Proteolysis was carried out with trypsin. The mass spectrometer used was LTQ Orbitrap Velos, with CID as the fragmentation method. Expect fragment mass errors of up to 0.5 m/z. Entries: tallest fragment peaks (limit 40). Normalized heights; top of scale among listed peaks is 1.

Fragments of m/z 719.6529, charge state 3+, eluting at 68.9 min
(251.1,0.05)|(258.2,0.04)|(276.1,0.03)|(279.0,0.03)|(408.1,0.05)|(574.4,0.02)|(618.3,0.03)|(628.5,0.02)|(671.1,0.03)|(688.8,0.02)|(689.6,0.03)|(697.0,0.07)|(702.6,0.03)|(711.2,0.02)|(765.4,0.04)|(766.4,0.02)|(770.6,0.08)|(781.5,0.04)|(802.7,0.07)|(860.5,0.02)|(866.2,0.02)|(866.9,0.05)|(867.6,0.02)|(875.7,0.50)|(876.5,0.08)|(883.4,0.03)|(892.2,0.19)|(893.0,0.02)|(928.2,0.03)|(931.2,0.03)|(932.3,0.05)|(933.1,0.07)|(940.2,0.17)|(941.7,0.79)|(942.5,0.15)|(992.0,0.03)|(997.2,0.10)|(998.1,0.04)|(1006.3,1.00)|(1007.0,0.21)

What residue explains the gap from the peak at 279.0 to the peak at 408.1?
The gap equals 129.1 and corresponds to glutamate (E), which has a residue mass of 129.0.

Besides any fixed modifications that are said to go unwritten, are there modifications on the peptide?
No, nothing to report.

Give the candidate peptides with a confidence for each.
DYEPLYHPDYVFDQVEQ - 99%

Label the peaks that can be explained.
a2 at 251.1; y2-H2O at 258.2; y2 at 276.1; b2 at 279.0; b3 at 408.1; b11^2 at 697.0; y6 at 765.4; y6 13C at 766.4; b6 at 781.5; y14^2 at 875.7; b14^2 at 892.2; y15^2 at 940.2; b15^2 at 941.7; b16-H2O^2 at 997.2; b16^2 at 1006.3